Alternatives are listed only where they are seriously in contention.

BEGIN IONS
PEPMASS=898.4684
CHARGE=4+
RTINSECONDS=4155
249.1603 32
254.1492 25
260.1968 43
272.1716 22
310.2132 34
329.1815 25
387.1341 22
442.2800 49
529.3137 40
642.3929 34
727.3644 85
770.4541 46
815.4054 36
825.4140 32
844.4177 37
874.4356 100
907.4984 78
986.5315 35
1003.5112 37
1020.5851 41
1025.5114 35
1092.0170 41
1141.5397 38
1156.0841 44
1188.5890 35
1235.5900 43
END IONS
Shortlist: {"QLSPTEAFPVLVGDMDNSGSLNAQVIHQLSPGLR": "good"}
Elemental formula: C156H252N44O51S
Intensity explained: 52%
Species: Mus musculus
Explained peaks:
internal PVL: 310.2132
b(3)+: 329.1815
y(4)+: 442.2800
y(5)+: 529.3137
y(6)+: 642.3929
b(7)+: 727.3644
y(7)+: 770.4541
b(8)+: 874.4356
y(8)+: 907.4984
y(19)++: 1003.5112
y(9)+: 1020.5851

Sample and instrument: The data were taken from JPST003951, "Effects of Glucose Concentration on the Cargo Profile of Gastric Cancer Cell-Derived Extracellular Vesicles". The origin of the sample is Mus musculus. Sample conditions: strain: GAN-KP gastric cancer cells; material: extracellular vesicles from conditioned medium. Protease: trypsin. Spectrometer: Q Exactive.